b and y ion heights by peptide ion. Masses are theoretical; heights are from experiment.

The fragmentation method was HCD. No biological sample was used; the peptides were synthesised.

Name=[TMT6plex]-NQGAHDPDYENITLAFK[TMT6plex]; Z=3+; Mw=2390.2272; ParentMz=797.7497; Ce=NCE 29
peak	m/z	Relative %	Ion
1	376.276	24	y1+
2	426.712	15	b6++
3	523.344	31	y2+
4	532.752	17	b8++
5	594.381	51	y3+
6	614.283	12	b9++
7	678.805	31	b10++
8	707.465	25	y4+
9	735.826	100	b11++
10	737.389	5	b5+
11	770.416	4	y11++
12	792.368	73	b12++
13	808.513	67	y5+
14	842.892	25	b13++
15	852.416	22	b6+
16	899.434	6	b14++
17	934.952	19	b15++
18	1035.640	11	y7+
$$$$

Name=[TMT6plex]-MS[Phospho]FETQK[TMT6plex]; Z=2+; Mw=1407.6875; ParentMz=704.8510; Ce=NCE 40
peak	m/z	Relative %	Ion
1	361.211	80	b1+
2	376.276	100	y1+
3	504.334	41	y2+
4	528.209	4	b2+
5	605.382	60	y3+
6	734.425	21	y4+
7	804.320	2	b4+
8	881.493	20	y5+
$$$$

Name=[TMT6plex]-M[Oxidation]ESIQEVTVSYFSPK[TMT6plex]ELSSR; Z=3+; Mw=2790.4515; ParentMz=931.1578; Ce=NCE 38
peak	m/z	Relative %	Ion
1	175.119	81	y1+
2	262.151	20	y2+
3	349.183	34	y3+
4	377.206	25	b1+
5	462.267	90	y4+
6	506.248	30	b2+
7	523.314	85	y7++
8	566.830	78	y8++
9	591.310	30	y5+
10	593.280	44	b3+
11	640.364	51	y9++
12	706.364	100	b4+
13	721.896	48	y10++
14	765.412	76	y11++
15	814.946	37	y12++
16	834.423	60	b5+
17	865.470	53	y13++
18	915.004	31	y14++
19	963.465	76	b6+
20	979.525	16	y15++
21	1045.620	91	y7+
22	1062.534	23	b7+
23	1100.097	18	y17++
24	1132.652	93	y8+
25	1143.613	13	y18++
26	1163.582	25	b8+
27	1208.134	11	y19++
28	1279.721	79	y9+
29	1442.784	37	y10+
30	1529.816	73	y11+
31	1729.932	20	y13+
$$$$

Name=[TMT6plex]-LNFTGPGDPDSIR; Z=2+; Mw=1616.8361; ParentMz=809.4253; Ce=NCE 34
peak	m/z	Relative %	Ion
1	175.119	10	y1+
2	288.203	1	y2+
3	343.254	10	b1+
4	375.235	29	y3+
5	457.297	10	b2+
6	587.315	100	y5+
7	604.366	9	b3+
8	705.413	9	b4+
9	762.435	7	b5+
10	856.416	2	y8+
11	913.437	4	y9+
12	916.509	2	b7+
13	1014.485	5	y10+
14	1031.536	48	b8+
15	1161.553	2	y11+
16	1243.616	5	b10+
17	1275.596	4	y12+
18	1330.648	1	b11+
19	1443.732	1	b12+
$$$$